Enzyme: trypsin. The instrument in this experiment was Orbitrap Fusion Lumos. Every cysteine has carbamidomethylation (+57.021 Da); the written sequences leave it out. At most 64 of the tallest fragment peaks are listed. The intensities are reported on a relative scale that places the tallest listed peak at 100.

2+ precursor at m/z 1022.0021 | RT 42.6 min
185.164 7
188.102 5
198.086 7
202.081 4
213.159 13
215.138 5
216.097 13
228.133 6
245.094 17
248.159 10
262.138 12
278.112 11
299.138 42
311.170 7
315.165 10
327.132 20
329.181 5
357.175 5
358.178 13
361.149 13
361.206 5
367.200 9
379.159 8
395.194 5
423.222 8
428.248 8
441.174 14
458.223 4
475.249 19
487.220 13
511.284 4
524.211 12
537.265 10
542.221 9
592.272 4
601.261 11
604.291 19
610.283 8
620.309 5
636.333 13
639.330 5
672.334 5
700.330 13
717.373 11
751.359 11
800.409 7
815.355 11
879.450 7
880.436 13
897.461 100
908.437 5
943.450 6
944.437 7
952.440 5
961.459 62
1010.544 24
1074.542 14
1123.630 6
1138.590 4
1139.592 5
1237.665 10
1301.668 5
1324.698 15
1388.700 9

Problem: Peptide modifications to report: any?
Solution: Yep: oxidation on M11.

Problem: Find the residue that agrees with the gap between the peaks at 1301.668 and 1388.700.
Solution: Peak-to-peak difference 87.032; matches serine (S), residue mass 87.032.

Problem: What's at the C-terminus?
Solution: Lysine (K).

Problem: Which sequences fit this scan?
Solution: YYNTLSNLLPM(ox)IENVDK, 99%

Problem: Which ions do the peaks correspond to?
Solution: y2 (262.138), y3 (361.206), y4 (475.249), y5 (604.291), y6 (717.373), y8 (961.459), y9 (1074.542), y11 (1301.668), y12 (1388.700), b2 (327.132), b3 (441.174), b4 (542.221), y4-NH3 (458.223), y7-CH4SO (800.409), y8-CH4SO (897.461), y8-H2O (943.450), y8-NH3 (944.437), y9-CH4SO (1010.544), y10-CH4SO (1123.630), y11-CH4SO (1237.665), y12-CH4SO (1324.698), b4-H2O (524.211), b8-NH3 (952.440), a2 (299.138), NTL-H2O internal (311.170), LSN internal (315.165), NTL internal (329.181), IEN internal (357.175), LPM(ox) internal (358.178), YNT-H2O internal (361.149), YNT internal (379.159), LSNL internal (428.248), PM(ox)IE internal (487.220), PM(ox)IEN internal (601.261), PM(ox)IENV internal (700.330)

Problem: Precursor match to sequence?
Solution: Calculated m/z: 1022.0088; error: -6.6 ppm.

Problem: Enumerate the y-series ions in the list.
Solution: y2, y3, y4, y5, y6, y8, y9, y11 and y12.